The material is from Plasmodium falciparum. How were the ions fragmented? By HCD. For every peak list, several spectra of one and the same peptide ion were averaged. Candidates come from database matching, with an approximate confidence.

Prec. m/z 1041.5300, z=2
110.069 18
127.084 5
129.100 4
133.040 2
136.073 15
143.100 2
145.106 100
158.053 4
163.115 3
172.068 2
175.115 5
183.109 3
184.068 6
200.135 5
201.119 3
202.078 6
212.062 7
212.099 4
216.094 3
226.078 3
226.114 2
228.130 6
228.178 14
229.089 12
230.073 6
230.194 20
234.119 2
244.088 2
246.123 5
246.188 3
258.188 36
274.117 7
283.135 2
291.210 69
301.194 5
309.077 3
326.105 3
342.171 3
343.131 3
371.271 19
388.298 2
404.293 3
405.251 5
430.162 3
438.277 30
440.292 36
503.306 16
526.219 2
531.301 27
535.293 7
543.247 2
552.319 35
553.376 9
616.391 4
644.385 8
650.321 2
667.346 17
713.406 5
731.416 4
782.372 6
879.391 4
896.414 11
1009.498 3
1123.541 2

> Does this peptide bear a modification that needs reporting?
Yes, modified as follows: an iTRAQ 4-plex tag on the N-terminus, carbamidomethylation on C3 and an iTRAQ 4-plex tag on K15.

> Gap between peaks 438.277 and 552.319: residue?
The spacing of 114.042 matches asparagine (N), whose residue mass is 114.043.

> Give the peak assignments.
133.040,immonium C(cam)
145.106,intact tag
183.109,internal-LS-H2O
184.068,internal-SN-H2O
200.135,internal-NI-CO
201.119,internal-LS
202.078,internal-SN
228.130,internal-NI
229.089,internal-NN
230.073,internal-ND
230.194,a1
246.123,internal-LC[Carbamidomethyl]-CO
258.188,b1
274.117,internal-LC[Carbamidomethyl]
291.210,y1
342.171,internal-NNI
343.131,internal-NNN
371.271,b2
430.162,internal-SNNN
438.277,y2
503.306,a3
531.301,b3
535.293,y3-NH3
552.319,y3
616.391,a4
644.385,b4
650.321,y4-NH3
667.346,y4
713.406,b5-H2O
731.416,b5
782.372,y5
879.391,y6-NH3
896.414,y6
1009.498,y7
1123.541,y8

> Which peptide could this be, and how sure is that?
[iTRAQ4plex]-ILC[Carbamidomethyl]LSNNNINDDNFK[iTRAQ4plex] (secure, 99%)

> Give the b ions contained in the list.
b1, b2, b3, b4 and b5.

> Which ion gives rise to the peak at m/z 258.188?
What appears at m/z 258.188 is b1, namely the first residue (I), charge 1+.

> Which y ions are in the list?
y1, y2, y3, y4, y5, y6, y7 and y8.